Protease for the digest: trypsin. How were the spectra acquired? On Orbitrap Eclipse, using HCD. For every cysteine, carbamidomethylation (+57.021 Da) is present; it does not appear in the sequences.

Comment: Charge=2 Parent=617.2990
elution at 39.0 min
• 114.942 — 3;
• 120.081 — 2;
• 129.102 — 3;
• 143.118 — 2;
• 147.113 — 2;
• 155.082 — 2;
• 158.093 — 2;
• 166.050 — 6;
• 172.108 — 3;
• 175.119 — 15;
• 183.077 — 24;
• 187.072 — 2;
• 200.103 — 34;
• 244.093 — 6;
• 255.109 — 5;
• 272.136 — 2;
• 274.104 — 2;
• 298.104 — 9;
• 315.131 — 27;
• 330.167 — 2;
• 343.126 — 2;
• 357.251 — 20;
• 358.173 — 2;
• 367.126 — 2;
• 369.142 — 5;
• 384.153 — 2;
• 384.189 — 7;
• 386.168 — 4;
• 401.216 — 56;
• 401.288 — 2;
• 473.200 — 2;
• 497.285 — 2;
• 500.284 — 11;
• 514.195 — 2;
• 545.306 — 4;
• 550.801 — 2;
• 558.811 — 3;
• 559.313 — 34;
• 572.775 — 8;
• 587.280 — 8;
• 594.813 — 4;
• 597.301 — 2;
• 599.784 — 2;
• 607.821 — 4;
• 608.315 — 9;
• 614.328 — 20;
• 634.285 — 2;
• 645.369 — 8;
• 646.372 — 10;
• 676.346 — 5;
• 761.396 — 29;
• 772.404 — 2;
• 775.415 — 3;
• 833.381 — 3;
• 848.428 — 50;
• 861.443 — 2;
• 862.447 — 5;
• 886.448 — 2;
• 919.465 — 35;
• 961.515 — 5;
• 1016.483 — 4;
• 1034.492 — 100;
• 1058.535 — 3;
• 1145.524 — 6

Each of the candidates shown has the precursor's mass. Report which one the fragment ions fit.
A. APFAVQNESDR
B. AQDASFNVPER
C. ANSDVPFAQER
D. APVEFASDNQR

B
Matched b and y ions stand at 2 for A, 13 for B, 1 for C and 1 for D.

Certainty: 99%
What each peak is: 1034.49 y9, 401.22 y3, 848.43 y7, 919.47 y8, 200.10 b2, 761.40 y6, 315.13 b3, 183.08 b2-17, 614.33 y5, 175.12 y1, 500.28 y4, 298.10 b3-17, 572.78 y10-18^2, 384.19 y3-17, 244.09 internal-QD, 1145.52 y10-17, 369.14 b4-17, 386.17 b4, 1016.48 y9-18, 172.11 a2, 833.38 b8, 358.17 a4, 473.20 b5, 158.09 y1-17, 597.30 y5-17, 120.08 imm. F, 274.10 internal-DAS, 187.07 internal-DA